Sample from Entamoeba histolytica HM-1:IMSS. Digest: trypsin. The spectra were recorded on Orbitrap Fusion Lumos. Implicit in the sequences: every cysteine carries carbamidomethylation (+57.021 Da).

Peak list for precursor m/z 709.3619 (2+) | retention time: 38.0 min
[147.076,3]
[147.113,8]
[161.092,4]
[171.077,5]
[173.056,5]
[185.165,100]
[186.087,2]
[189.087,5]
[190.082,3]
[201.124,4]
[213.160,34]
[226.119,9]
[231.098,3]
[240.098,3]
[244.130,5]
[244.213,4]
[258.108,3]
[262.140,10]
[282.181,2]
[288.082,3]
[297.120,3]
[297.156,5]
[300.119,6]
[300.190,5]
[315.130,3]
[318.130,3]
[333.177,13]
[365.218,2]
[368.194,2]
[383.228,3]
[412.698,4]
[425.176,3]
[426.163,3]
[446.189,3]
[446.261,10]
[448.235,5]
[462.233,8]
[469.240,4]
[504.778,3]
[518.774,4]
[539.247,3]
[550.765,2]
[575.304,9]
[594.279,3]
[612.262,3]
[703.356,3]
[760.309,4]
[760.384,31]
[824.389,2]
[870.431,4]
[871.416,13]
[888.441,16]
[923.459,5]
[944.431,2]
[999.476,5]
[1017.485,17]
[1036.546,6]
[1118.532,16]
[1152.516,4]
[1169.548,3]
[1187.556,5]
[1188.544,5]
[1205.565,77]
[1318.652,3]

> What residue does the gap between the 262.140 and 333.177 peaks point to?
Here the gap is 71.037, a match for alanine (A) with its residue mass of 71.037.

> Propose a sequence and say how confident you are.
VISTEQGQELADK
Reliability: very strong

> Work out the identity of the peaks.
m/z 147.113: y1
m/z 262.140: y2
m/z 333.177: y3
m/z 446.261: y4
m/z 575.304: y5
m/z 703.356: y6
m/z 760.384: y7
m/z 888.441: y8
m/z 1017.485: y9
m/z 1118.532: y10
m/z 1205.565: y11
m/z 1318.652: y12
m/z 213.160: b2
m/z 300.190: b3
m/z 244.130: y2-H2O
m/z 870.431: y8-H2O
m/z 871.416: y8-NH3
m/z 999.476: y9-H2O
m/z 550.765: y10-H2O++
m/z 1187.556: y11-H2O
m/z 1188.544: y11-NH3
m/z 594.279: y11-H2O++
m/z 282.181: b3-H2O
m/z 383.228: b4-H2O
m/z 185.165: a2
m/z 161.092: internal ST-CO
m/z 171.077: internal ST-H2O
m/z 186.087: internal QG
m/z 189.087: internal ST
m/z 201.124: internal IS
m/z 231.098: internal TE
m/z 240.098: internal EQ-H2O
m/z 258.108: internal EQ
m/z 297.120: internal EQG-H2O
m/z 300.119: internal STE-H2O
m/z 315.130: internal EQG
m/z 318.130: internal STE
m/z 446.189: internal STEQ

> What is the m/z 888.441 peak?
m/z 888.441, ion y8, the last 8 residues (QGQELADK), charge 1+.

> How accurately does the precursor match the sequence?
By calculation the m/z is 709.3621, which means an error of -0.3 ppm.

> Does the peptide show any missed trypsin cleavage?
None were missed.